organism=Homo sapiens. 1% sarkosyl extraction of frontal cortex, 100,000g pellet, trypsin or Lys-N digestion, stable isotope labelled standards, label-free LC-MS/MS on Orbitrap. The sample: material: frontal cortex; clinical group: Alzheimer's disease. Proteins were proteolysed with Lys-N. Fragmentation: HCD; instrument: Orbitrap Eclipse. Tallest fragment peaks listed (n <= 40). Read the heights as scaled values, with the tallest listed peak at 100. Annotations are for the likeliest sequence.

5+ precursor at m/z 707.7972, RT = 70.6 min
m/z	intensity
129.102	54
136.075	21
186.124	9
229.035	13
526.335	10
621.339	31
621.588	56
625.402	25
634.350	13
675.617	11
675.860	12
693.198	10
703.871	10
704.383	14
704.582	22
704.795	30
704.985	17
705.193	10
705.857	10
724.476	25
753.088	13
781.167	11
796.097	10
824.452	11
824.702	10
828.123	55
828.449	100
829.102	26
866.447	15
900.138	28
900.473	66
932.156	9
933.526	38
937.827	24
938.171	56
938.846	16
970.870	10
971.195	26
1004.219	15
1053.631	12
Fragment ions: 828.123: y20^3+, 866.447: y21^3+ +D, 900.138: y22^3+ +T, 937.827: y23^3+ +I, 970.870: y24^3+ +V, 526.335: b5, 625.402: b6 +V, 724.476: b7 +V, 1053.631: b10 +ITD, 704.383: p-17^5+, 704.582: p-17^5+ iso1, 900.473: y22^3+ iso1
Rank 1: KLGVQVVITDPEKLDQIRQRESDITKERIQ
Confidence in the match: low
Could also be: none found